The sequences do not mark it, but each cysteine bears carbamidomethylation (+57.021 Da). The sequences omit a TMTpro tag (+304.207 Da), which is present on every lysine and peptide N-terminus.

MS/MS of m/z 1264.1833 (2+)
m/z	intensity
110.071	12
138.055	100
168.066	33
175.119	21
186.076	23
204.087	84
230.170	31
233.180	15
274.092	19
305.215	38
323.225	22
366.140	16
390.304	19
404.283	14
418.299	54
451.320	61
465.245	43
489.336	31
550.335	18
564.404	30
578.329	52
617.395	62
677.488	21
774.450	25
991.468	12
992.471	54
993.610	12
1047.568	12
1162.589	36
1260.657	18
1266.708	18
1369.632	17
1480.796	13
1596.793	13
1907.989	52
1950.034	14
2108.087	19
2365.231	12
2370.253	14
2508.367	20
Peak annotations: {"intact tag": 305.215, "y1": 451.320, "b1": 465.245, "a2": 550.335, "y2": 564.404, "b2": 578.329, "y3": 677.488, "b4": 774.450, "y6": 993.610, "b6": 1047.568, "b7": 1162.589, "y9": 1266.708, "y11": 1480.796, "y15": 1950.034}
Call: CLPVCIDVGTDNMALLK
Estimated probability: 99%
Elemental formula: C97[13C]14H189N23[15N]4O32S3; Calculated monoisotopic mass: 2526.3505 Da; Matched intensity: 33%; Species: Rattus norvegicus; Stretches of unproven order: P3-V4, C5-I6, G9-D11, N12-A14

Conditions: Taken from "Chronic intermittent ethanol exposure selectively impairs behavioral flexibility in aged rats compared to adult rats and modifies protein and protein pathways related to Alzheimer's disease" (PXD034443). The sample is from Rattus norvegicus. The protease here was trypsin. The mass spectrometer was Q Exactive HF.